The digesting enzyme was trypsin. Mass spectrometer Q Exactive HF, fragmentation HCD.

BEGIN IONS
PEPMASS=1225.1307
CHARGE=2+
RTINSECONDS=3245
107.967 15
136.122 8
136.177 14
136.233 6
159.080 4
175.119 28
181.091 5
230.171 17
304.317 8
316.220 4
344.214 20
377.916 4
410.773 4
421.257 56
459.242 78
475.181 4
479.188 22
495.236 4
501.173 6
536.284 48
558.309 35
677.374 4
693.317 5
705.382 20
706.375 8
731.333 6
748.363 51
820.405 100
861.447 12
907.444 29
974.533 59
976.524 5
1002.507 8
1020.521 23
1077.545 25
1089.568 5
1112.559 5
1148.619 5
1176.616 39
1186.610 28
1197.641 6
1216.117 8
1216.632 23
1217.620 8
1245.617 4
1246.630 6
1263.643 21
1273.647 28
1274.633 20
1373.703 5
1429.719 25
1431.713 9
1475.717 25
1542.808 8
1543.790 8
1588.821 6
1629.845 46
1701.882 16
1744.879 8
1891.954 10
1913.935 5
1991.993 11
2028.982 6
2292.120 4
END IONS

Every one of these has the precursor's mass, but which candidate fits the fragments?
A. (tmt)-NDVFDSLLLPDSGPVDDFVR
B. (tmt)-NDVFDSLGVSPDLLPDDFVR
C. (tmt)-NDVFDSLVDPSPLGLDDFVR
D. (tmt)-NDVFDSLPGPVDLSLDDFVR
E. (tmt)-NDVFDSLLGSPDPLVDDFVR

It is B, (tmt)-NDVFDSLGVSPDLLPDDFVR. In terms of matched b and y ions, the counts are 17 for A, 28 for B, 17 for C, 17 for D and 17 for E.

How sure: 99%
Peak annotations:
y1 175.12
tag ion 230.17
a1 316.22
b1 344.21
y3 421.26
b2 459.24
int. PDDF 475.18
y4 536.28
b3 558.31
b4 705.38
y13-18^2+ 706.38
y6-17 731.33
y6 748.36
b5 820.41
y7 861.45
b6 907.44
y8 974.53
b7-18 1002.51
b7 1020.52
b8 1077.55
y9 1089.57
a9 1148.62
b9 1176.62
y10 1186.61
p-18^2+ 1216.12
p-17^2+ 1216.63
b10-18 1245.62
b10-17 1246.63
b10 1263.64
y11 1273.65
y13 1429.72
b12 1475.72
y14 1542.81
b13 1588.82
y15 1629.85
b14 1701.88
y16 1744.88
y17 1891.95
b17 2028.98